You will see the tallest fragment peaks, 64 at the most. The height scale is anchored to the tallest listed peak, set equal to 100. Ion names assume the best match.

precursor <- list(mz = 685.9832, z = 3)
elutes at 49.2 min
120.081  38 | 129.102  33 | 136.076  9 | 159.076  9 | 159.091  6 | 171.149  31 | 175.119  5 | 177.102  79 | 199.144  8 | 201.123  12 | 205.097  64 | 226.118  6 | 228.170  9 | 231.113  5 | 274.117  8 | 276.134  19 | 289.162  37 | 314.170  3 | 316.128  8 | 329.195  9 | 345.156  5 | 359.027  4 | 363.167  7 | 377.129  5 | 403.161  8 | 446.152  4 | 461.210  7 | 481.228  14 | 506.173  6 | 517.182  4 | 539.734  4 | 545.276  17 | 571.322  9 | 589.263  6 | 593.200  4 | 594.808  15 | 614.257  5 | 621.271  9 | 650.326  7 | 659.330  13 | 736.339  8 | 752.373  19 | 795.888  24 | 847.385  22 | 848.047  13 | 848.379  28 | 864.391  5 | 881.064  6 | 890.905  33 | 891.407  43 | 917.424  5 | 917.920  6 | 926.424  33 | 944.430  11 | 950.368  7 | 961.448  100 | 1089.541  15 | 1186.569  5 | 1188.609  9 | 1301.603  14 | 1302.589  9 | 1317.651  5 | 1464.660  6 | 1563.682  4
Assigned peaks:
175.12: y1
289.16: y2
461.21: y4
231.11: y4²⁺
589.26: y5
736.34: y6
864.39: y7
961.45: y8
481.23: y8²⁺
1089.54: y9
545.28: y9²⁺
1188.61: y10
594.81: y10²⁺
1317.65: y11
659.33: y11²⁺
752.37: y12²⁺
795.89: y13²⁺
944.43: y8-NH3
650.33: y11-H2O²⁺
539.73: b9-NH3²⁺
1302.59: b11-H2O
159.08: internal AS
226.12: internal PQ
228.17: internal VK
274.12: internal SW
276.13: internal QF
316.13: internal WE
403.16: internal SWE
120.08: imm(F)
159.09: imm(W)
Rank 1: FASC(+57.02)SWEVKPQFQGDNR
ID confidence: confident
Formula: C90H130N26O28S
Calculated monoisotopic mass: 2054.9269 Da
Precursor mass error: +0.4 ppm
From protein: MTOR-associated protein MEAK7 (MEAK7, Q6P9B6)
Location: 307-323
Species: Homo sapiens
Observed mass: 2054.928 Da
Residues the ladder does not order: F1-C4, G14-D15

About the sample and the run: The sample was taken from Homo sapiens. How were the ions fragmented? By HCD.